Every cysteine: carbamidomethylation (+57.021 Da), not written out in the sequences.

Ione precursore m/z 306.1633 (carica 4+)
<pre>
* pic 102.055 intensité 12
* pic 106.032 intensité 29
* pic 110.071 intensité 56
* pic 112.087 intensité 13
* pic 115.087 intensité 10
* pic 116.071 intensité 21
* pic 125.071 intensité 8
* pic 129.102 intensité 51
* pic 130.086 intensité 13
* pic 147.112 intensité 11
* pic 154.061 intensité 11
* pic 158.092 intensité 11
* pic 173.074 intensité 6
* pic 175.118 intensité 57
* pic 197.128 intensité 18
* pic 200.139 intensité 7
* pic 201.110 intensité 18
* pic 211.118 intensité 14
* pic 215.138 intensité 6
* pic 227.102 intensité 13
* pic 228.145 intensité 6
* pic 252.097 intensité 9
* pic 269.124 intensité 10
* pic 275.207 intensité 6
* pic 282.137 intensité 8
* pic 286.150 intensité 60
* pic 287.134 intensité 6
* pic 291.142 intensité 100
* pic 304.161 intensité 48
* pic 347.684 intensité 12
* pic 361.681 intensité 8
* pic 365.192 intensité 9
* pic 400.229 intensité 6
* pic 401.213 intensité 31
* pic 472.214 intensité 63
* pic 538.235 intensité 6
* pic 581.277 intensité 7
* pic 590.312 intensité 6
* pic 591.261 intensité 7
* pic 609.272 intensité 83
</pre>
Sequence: AREDHLVPER
Chance of being right: 0.99
Theoretical neutral mass: 1220.6262 Da
Mass error: -1.7 ppm
Intensity explained: 61%
Protein match: Inter-alpha-trypsin inhibitor heavy chain H3 (Itih3, Q63416)
Position in protein: 376-385
Neutral mass: 1220.624 Da
Interpreted peaks: E immonium at 102.055, H immonium at 110.071, R-17 immonium at 112.087, y1-17 at 158.092, y1 at 175.118, int. VP at 197.128, y3^2+ at 201.110, b2-17 at 211.118, int. PE at 227.102, b2 at 228.145, y2-18 at 286.150, y2-17 at 287.134, y2 at 304.161, b6^2+ at 361.681, y3 at 401.213, b4 at 472.214, int. REDH at 538.235, a5 at 581.277, b5-18 at 591.261, b5 at 609.272

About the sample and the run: The sample material stems from Rattus norvegicus. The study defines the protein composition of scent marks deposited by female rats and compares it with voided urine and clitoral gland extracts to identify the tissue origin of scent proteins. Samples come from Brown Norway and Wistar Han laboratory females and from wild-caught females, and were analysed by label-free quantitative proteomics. Experimental condition: method: nanoLC-MS/MS, data-dependent acquisition, label-free. The digesting enzyme was trypsin.